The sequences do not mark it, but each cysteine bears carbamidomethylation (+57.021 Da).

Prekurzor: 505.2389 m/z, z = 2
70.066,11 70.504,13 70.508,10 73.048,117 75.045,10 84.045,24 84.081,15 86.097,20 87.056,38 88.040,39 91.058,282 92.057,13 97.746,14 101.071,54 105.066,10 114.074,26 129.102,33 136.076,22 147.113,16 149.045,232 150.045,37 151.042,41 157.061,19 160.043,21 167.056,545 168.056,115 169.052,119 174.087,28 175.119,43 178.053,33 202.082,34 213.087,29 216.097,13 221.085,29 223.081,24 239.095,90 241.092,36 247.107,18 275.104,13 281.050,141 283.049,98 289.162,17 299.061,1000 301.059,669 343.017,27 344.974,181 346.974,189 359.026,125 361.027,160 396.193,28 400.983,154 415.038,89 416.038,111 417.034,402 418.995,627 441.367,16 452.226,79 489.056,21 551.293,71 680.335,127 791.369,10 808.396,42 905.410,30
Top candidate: NSQEVYNR
Probability: 90%
Formula: C41H64N14O16; Monoisotopic mass: 1008.4625 Da; Precursor error: +0.8 ppm; Bonds covered: 6 of 7; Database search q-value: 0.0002; From protein: Beta-lactamase (Fjoh_2105, A5FI36); Species: Flavobacterium johnsoniae; Neutral mass: 1008.463 Da; Residues the ladder does not order: N1-S2
Interpreted peaks: Imm-E-H2O 84.045; a_1 87.056; Imm-Q 101.071; Imm-Y 136.076; a_2 174.087; y_1 175.119; b_2 202.082; y_2 289.162; y_6-NH3(2+) 396.193; y_3 452.226; y_4 551.293; y_5 680.335; y_6-NH3 791.369; y_6 808.396

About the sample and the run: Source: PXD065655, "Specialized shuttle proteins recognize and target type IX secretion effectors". The sample under study is from Flavobacterium johnsoniae. Recorded for this sample: strain: CJ1827 (streptomycin-resistant derivative of ATCC 17061); material: cell lysate; medium: Casitone Yeast Extract (CYE); extract: anti-GFP co-immunoprecipitation after DSSO cross-linking. Protease for the digest: trypsin. Data acquired on Q Exactive Plus. Multiply charged fragments may be listed at their singly charged m/z, since the data were charge-deconvoluted.